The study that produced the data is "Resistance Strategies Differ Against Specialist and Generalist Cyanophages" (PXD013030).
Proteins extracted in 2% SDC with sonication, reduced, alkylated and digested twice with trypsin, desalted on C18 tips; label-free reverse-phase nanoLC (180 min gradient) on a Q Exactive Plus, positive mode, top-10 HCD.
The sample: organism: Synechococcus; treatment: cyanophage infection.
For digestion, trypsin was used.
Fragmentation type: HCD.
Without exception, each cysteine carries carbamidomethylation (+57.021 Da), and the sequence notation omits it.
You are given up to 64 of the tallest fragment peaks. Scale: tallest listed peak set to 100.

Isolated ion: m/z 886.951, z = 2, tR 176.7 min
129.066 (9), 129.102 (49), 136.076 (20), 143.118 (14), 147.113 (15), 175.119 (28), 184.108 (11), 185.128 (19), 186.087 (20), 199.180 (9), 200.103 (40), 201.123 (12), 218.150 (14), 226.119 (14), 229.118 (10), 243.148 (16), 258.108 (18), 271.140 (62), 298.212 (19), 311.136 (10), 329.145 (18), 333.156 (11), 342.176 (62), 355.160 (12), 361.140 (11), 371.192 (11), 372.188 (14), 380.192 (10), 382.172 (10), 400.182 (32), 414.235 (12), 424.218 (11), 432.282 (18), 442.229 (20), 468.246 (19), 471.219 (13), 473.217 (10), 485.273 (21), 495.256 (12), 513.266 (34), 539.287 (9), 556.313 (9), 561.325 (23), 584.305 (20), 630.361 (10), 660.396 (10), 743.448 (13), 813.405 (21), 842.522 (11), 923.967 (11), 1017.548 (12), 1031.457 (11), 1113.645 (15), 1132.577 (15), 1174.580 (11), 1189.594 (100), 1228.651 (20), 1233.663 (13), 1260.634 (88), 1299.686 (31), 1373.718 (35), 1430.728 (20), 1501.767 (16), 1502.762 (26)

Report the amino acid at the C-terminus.
Lysine [K].

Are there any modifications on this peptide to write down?
No.

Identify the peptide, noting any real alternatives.
1. AAGAELAGDEDLVETIAK (confidence 99%)

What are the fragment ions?
147.113 is y(1); 218.150 is y(2); 432.282 is y(4); 561.325 is y(5); 660.396 is y(6); 1017.548 is y(9); 1132.577 is y(10); 1189.594 is y(11); 1260.634 is y(12); 1373.718 is y(13); 1502.762 is y(14); 200.103 is b(3); 271.140 is b(4); 400.182 is b(5); 513.266 is b(6); 584.305 is b(7); 129.102 is y(1)-18; 201.123 is y(2)-17; 382.172 is b(5)-18; 495.256 is b(6)-18; 243.148 is a(4); 372.188 is a(5); 485.273 is a(6); 556.313 is a(7); 129.066 is AG internal; 185.128 is LA internal; 229.118 is DL internal; 258.108 is GAE internal; 329.145 is AGAE internal; 371.192 is GAEL internal

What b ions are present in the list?
b3, b4, b5, b6 and b7.

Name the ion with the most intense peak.
Assignment for m/z 1189.594: y(11), i.e. the last 11 residues (GDEDLVETIAK), charge 1+.

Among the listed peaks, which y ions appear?
y1, y2, y4, y5, y6, y9, y10, y11, y12, y13 and y14.

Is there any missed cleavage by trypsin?
Count: 0.